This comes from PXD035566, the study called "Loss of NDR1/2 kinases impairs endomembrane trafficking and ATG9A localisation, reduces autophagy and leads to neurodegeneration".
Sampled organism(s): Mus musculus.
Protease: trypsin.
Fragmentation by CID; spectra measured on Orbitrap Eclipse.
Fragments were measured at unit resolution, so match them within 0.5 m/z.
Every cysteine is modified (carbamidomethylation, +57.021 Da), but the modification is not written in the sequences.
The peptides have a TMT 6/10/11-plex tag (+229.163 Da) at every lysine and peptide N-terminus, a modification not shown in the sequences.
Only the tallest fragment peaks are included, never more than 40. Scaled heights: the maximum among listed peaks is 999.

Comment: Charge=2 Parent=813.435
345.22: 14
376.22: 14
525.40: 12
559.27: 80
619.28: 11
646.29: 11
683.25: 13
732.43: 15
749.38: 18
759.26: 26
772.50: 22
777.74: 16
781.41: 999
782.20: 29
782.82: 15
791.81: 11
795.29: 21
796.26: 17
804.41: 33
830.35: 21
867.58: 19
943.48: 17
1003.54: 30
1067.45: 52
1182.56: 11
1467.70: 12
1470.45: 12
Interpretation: DVDSLALCM[Oxidation]K (prob. 0.99)
Mods: oxidation on M9; Bonds covered: 6 of 9; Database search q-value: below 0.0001; Protein match: Fatty-acid amide hydrolase 1 (Faah, O08914); Measured neutral mass: 1624.855 Da
Marked peaks: 376.22: y_1+, 559.27: b_3+, 646.29: b_4+, 683.25: y_3+, 759.26: b_5+, 804.41: prec-H2O++, 830.35: b_6+, 943.48: b_7+, 1067.45: y_7+